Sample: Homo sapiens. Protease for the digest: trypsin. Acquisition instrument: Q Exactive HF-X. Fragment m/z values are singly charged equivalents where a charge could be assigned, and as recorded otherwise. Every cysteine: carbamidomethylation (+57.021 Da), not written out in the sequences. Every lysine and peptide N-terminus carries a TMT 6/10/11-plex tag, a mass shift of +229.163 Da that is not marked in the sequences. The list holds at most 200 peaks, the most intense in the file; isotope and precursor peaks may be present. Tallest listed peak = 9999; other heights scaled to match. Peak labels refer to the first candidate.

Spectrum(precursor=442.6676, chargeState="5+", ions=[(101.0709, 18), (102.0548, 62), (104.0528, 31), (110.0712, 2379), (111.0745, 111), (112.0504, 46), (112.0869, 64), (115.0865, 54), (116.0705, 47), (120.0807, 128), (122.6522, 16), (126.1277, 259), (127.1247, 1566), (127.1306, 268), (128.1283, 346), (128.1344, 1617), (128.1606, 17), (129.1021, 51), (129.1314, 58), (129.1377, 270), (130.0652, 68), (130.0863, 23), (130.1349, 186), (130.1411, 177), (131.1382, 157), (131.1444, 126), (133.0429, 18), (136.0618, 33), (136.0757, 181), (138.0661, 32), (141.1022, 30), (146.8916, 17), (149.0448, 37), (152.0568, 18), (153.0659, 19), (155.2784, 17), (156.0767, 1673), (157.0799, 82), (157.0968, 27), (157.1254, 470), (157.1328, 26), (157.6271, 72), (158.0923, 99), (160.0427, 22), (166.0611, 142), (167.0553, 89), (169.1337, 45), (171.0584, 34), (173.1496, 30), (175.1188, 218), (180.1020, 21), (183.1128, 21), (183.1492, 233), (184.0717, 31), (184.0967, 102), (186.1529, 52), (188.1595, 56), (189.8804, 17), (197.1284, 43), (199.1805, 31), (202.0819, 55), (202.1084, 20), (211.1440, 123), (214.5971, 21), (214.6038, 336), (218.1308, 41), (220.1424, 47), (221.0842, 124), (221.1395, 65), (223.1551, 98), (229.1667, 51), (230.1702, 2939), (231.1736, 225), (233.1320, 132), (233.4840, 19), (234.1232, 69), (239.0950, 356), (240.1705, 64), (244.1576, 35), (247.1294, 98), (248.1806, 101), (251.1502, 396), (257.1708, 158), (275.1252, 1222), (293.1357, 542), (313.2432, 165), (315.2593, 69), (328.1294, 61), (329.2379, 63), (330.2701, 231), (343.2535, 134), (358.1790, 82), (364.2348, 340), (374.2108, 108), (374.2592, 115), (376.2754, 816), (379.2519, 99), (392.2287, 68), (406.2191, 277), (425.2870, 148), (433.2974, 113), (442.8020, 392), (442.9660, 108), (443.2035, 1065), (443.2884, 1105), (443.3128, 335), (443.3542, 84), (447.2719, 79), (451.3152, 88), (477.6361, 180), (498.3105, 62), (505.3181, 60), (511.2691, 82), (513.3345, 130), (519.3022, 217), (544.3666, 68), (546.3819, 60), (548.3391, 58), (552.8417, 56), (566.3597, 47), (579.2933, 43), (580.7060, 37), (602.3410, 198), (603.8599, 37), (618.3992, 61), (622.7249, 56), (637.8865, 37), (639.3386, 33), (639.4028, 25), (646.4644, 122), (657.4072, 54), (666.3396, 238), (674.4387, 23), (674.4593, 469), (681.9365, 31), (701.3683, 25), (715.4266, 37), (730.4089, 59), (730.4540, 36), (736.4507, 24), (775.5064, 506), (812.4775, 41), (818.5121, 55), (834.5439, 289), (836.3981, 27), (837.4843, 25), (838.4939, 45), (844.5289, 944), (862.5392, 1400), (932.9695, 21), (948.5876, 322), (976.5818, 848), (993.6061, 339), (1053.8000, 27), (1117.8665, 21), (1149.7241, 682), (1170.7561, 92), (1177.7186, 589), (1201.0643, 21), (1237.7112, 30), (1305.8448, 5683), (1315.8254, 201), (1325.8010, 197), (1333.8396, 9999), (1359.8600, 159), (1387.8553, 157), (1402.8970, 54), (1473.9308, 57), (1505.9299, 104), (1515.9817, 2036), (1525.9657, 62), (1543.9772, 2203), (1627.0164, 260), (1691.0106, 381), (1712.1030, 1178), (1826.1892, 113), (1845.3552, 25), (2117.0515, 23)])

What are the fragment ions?
156.0767	y1+
293.1357	y2+
406.2191	y3+
136.0757	y3+++
519.3022	y4+
666.3396	y5+
674.4593	b2+
775.5064	b3+
862.5392	b4+
976.5818	b5+
1333.8396	b6+
477.6361	b7+++
1543.9772	b8+
1691.0106	b9+
138.0661	y1-H2O+
275.1252	y2-H2O+
602.3410	y5-CH4SO+
715.4266	y6-CH4SO+
812.4775	y7-CH4SO+
379.2519	b3-H2O++
844.5289	b4-H2O+
1315.8254	b6-H2O+
1525.9657	b8-H2O+
1627.0164	b9-CH4SO+
646.4644	a2+
834.5439	a4+
948.5876	a5+
1305.8448	a6+
1515.9817	a8+
183.1492	PL-CO internal
184.0717	SN-H2O internal
202.0819	SN internal
211.1440	PL internal
223.1551	IH-CO internal
251.1502	IH internal
358.1790	PLM[+15.9949] internal
364.2348	IIH internal
374.2108	LM[+15.9949]I internal
511.2691	M[+15.9949]IIH internal
104.0528	imm M
110.0712	imm H
230.1702	tag ion
126.1277	reporter
127.1247	reporter
127.1306	reporter
128.1283	reporter
128.1344	reporter
129.1314	reporter
129.1377	reporter
130.1349	reporter
130.1411	reporter
131.1382	reporter
131.1444	reporter
111.0745	imm H isotope
157.0799	y1+ isotope
231.1736	tag ion isotope

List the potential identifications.
#1 SKTSNKPLM[+15.9949]IIHH (0.98)

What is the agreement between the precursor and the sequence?
The error is -0.2 ppm relative to the theoretical m/z of 442.6677.

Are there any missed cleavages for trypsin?
1; cleavage was missed after K2.

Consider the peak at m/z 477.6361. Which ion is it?
The peak at m/z 477.6361 is assigned to b7+++, which represents the first 7 residues (SKTSNKP), charge 3+.